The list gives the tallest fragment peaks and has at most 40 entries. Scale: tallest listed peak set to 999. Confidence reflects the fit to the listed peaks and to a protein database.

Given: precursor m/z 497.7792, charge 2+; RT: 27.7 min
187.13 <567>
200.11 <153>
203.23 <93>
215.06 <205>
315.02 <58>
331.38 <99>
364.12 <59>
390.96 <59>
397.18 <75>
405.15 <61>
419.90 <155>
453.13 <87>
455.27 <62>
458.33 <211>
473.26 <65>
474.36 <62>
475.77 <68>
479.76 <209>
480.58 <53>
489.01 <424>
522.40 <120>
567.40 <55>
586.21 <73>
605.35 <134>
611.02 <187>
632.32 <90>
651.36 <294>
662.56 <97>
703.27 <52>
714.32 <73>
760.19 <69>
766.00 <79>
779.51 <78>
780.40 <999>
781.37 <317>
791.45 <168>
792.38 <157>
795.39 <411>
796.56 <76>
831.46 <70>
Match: TIEELQQK(+6.02), probability 99%
Elemental formula: C36[13C]6H73N11O16 | Calculated mass: 993.5438 Da | Precursor mass error: +0.0 ppm | Share of listed intensity explained: 50% | Bond coverage: 5 of 7 | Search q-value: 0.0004 | Precursor neutral mass: 993.544 Da
What each peak is:
* 187.13 = a2
* 215.06 = b2
* 455.27 = b4-H2O
* 473.26 = b4
* 489.01 = prec-H2O++
* 522.40 = y4
* 586.21 = b5
* 651.36 = y5
* 714.32 = b6
* 780.40 = y6
* 781.37 = y6 isotope

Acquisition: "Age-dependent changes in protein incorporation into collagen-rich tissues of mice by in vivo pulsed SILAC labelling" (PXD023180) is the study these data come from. The origin of the sample is Mus musculus. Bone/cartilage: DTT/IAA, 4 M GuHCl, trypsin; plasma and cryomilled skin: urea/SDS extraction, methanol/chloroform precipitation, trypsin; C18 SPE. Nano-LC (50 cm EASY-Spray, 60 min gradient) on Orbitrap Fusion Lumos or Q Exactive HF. Recorded for this sample: treatment: pulsed SILAC heavy lysine diet. Digest: trypsin. Precursor fragmentation: CID. Fragments were measured at unit resolution, so match them within 0.5 m/z.